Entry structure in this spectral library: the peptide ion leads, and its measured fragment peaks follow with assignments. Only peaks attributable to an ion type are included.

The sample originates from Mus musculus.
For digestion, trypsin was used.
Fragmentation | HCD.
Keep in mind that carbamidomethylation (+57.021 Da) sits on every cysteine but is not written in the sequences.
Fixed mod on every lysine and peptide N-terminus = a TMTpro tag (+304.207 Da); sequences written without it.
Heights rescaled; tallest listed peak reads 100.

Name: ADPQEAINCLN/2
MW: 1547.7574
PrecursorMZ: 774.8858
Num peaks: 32
201.087 2 int. EA
226.119 12 int. PQ
228.134 4 y2-18
229.118 3 y2-17
246.127 18 int. CL-28
246.144 7 y2
247.086 3 int. NC-28
274.122 10 int. CL
275.081 28 int. NC
348.256 2 a1
355.161 9 int. PQE
376.251 11 b1
388.165 18 y3-18
389.148 2 y3-17
406.176 6 y3
426.199 4 int. PQEA
459.202 2 int. AINC
491.278 100 b2
520.218 3 y4
588.332 4 b3
688.394 4 a4
716.390 28 b4
817.438 5 a5
845.432 40 b5
888.474 6 a6
898.459 3 b6-18
899.443 3 b6-17
916.469 82 b6
1001.558 5 a7
1029.553 36 b7
1143.596 14 b8
1303.629 2 b9
How sure: confident